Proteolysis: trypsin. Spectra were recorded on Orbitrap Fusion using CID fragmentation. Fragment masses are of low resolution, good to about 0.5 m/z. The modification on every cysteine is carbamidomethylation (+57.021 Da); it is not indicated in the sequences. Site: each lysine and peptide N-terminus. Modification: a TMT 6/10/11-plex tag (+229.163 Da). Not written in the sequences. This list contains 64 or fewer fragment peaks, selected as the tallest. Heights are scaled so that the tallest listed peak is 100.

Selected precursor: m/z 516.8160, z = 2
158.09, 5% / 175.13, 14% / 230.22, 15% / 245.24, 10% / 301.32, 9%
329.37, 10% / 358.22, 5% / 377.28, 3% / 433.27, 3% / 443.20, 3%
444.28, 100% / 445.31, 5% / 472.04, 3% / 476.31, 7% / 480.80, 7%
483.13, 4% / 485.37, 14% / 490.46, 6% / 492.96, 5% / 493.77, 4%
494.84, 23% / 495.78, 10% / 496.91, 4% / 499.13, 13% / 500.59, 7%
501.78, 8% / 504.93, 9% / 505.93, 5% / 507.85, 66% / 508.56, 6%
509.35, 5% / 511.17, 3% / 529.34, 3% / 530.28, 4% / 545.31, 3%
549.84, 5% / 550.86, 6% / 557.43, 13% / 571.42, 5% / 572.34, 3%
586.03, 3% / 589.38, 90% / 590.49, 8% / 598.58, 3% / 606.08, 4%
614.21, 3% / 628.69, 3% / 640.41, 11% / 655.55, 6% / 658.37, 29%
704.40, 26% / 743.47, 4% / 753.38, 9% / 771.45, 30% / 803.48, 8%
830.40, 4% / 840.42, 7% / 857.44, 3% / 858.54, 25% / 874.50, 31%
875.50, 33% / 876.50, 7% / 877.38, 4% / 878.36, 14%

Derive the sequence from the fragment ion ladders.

Precursor neutral mass is 1031.617 Da (m/z 516.8160, charge state 2+).

Start at 19.018 (water plus a proton) and follow the y series from the C-terminus:
y1 175.13: +156.11 = R
y? 476.31: +301.18 = maybe D + W; order not shown
y? 589.38: +113.07 = L/I
y? 704.40: +115.02 = D
The last y ion falls 328.22 short of MH+, which corresponds to V with the terminal +229.16

b ions in order from the N-terminus, measured from a proton (1.007):
b1 329.37: +328.36 = V with the terminal +229.16
b2 444.28: +114.91 = D
b3 557.43: +113.15 = L/I
b4 658.37: +100.94 = T
b5 771.45: +113.08 = L/I
b6 858.54: +87.09 = S
Last b -> MH+ - H2O (whole peptide): 156.07 = R

Sequence matched: VDITLSR (theoretical mass 1031.618 Da). These steps cannot tell L from I.

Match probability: 0.99
Annotation: 158.09: y1-NH3; 175.13: y1; 301.32: a1; 329.37: b1; 358.22: y3-NH3; 444.28: b2; 445.31: b2 isotope; 476.31: y4; 507.85: p-H2O(2+); 529.34: a3; 557.43: b3; 571.42: y5-H2O; 589.38: y5; 590.49: y5 isotope; 640.41: b4-H2O; 658.37: b4; 704.40: y6; 743.47: a5; 771.45: b5; 840.42: b6-H2O; 858.54: b6